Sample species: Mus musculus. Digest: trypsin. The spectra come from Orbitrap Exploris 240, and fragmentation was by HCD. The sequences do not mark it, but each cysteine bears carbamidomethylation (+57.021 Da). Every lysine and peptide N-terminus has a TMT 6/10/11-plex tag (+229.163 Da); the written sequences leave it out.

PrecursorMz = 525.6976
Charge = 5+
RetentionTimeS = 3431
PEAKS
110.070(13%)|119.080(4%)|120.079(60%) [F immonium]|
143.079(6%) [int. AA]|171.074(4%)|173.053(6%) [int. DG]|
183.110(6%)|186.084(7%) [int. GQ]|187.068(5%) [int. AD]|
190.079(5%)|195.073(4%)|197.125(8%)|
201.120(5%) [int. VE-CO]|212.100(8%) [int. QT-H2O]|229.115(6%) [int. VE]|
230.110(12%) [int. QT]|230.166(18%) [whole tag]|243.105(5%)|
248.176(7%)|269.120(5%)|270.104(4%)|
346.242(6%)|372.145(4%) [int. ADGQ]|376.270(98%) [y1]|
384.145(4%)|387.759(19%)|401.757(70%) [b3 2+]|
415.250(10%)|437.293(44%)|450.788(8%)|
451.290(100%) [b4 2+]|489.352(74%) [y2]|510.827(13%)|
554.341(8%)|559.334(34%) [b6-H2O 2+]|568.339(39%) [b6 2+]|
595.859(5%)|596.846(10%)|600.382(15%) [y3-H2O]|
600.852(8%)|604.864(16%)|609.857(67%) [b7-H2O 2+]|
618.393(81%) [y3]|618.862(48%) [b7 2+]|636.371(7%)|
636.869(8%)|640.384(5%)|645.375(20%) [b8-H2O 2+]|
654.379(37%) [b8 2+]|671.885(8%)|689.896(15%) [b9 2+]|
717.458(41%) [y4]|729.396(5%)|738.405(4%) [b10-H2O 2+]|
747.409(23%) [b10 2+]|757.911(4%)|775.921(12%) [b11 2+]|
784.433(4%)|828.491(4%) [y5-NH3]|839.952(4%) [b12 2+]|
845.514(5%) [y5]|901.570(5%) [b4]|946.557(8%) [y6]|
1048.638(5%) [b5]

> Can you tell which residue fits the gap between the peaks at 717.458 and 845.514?
gap=128.056; residue=glutamine (Q); residue mass=128.059

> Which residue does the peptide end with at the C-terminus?
Residue: lysine (K).

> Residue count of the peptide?
Residue count: 18.

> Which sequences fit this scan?
KSQVFSTAADGQTQVEIK
Certainty: 99%

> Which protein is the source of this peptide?
Stress-70 protein, mitochondrial (Hspa9, P38647), residues 468 to 485.

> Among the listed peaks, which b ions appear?
b3, b4, b5, b6, b7, b8, b9, b10, b11 and b12.

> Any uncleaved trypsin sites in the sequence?
Number missed: 1, directly after K1.